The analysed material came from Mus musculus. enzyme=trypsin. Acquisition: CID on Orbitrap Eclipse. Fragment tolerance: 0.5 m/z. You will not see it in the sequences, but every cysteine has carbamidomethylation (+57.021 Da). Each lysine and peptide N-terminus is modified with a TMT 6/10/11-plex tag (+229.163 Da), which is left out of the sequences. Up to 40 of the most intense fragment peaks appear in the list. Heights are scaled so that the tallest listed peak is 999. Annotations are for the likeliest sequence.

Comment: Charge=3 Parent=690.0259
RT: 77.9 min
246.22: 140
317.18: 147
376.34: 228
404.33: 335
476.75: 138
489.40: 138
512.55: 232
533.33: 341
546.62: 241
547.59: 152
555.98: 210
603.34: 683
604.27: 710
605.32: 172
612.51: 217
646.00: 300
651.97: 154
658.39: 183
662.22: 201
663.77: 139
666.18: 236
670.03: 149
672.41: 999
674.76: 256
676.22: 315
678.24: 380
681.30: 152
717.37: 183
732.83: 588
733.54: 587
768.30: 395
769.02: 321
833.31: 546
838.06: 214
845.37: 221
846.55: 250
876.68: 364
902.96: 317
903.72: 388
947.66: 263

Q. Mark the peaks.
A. y2 at 246.22, y3 at 317.18, y4 at 404.33, y5 at 533.33, y6 at 604.27, y7 at 717.37, y8 at 845.37, b4 at 658.39, b8++ at 555.98, b9++ at 612.51, b10++ at 676.22, b11++ at 732.83, b12++ at 768.30, b13++ at 833.31, b14++ at 876.68, b16++ at 947.66, y16-H2O++ at 846.55, b9-H2O++ at 603.34, b15-H2O++ at 902.96, y6 13C at 605.32

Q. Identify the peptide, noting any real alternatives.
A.
- ENANFFASLQLAESAAR - 99%

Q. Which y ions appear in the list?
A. y2, y3, y4, y5, y6, y7 and y8.

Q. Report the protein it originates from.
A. WD repeat-containing protein 76 (Wdr76, A6PWY4), residues 169 to 185.

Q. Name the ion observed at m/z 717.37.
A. The ion at m/z 717.37 is y7, corresponding to the last 7 residues (LAESAAR), charge 1+.